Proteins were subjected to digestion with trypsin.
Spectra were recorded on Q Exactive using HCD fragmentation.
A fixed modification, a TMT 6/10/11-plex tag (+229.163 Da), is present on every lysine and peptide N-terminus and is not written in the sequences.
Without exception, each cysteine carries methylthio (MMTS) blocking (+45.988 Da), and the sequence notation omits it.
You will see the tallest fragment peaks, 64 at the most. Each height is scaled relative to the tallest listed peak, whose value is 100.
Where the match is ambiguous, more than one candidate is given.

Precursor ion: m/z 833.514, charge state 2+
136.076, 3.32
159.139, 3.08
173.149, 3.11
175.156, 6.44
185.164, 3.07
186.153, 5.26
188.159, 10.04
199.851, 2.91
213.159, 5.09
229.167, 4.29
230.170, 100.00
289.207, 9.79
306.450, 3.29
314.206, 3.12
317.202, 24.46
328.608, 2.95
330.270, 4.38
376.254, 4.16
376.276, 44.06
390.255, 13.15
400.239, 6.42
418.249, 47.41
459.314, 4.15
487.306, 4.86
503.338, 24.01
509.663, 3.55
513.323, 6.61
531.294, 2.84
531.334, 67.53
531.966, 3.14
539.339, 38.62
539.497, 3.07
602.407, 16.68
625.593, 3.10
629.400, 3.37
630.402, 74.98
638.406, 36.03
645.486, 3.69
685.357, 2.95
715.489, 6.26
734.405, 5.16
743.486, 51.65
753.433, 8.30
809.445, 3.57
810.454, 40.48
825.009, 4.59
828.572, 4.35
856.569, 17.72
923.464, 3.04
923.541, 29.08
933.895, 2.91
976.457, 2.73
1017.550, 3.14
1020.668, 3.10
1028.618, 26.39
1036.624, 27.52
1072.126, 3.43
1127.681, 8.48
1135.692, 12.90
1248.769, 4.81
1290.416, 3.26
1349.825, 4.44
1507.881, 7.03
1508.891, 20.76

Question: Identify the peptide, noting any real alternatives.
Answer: STLVLLGDVYK (near certain, 99%)

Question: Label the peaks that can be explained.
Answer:
| m/z | ion |
|---|---|
| 376.276 | y1 +K |
| 539.339 | y2 +Y |
| 638.406 | y3 +V |
| 753.433 | y4 +D |
| 810.454 | y5 +G |
| 923.541 | y6 +L |
| 1036.624 | y7 +L |
| 1135.692 | y8 +V |
| 1248.769 | y9 +L |
| 1349.825 | y10 +T |
| 317.202 | b1 +S |
| 418.249 | b2 +T |
| 531.334 | b3 +L |
| 630.402 | b4 +V |
| 743.486 | b5 +L |
| 856.569 | b6 +L |
| 1028.618 | b8 +GD |
| 1127.681 | b9 +V |
| 400.239 | b2-H2O |
| 513.323 | b3-H2O |
| 289.207 | a1 |
| 390.255 | a2 |
| 503.338 | a3 |
| 602.407 | a4 |
| 715.489 | a5 |
| 828.572 | a6 |
| 185.164 | int. LV-CO |
| 213.159 | int. LV |
| 314.206 | int. TLV |
| 136.076 | imm(Y) |
| 230.170 | cleaved tag |

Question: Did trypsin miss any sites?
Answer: Zero missed sites.